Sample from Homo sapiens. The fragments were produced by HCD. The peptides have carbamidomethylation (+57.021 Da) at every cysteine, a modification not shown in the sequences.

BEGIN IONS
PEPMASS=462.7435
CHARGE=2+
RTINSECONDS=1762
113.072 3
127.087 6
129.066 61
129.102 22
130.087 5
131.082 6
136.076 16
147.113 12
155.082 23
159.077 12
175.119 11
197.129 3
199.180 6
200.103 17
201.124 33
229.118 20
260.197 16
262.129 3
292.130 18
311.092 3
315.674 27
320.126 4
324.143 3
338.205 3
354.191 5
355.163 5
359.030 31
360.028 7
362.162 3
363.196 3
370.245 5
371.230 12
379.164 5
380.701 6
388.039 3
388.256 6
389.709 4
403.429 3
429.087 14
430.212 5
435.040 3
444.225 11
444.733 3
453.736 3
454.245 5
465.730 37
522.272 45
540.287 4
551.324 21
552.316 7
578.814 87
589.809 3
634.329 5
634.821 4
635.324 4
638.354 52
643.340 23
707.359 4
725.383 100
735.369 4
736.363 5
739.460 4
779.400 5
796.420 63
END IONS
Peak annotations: 147.113 -> y1 +K, 260.197 -> y2 +L, 388.256 -> y3 +Q, 551.324 -> y4 +Y, 638.354 -> y5 +S, 725.383 -> y6 +S, 363.196 -> y6^2, 796.420 -> y7 +A, 129.066 -> b2 +GA, 200.103 -> b3 +A, 129.102 -> y1-18, 130.087 -> y1-17, 370.245 -> y3-18, 371.230 -> y3-17, 354.191 -> y6-18^2, 779.400 -> y7-17, 389.709 -> y7-18^2, 453.736 -> parent-18^2, 131.082 -> int AS-28, 159.077 -> int AS, 292.130 -> int YQ, 379.164 -> int SYQ, 136.076 -> Y immonium
Putative IDs:
* GAASSYQLK (99%)
Modifications: none | Intensity explained: 49% | Neutral mass: 923.472 Da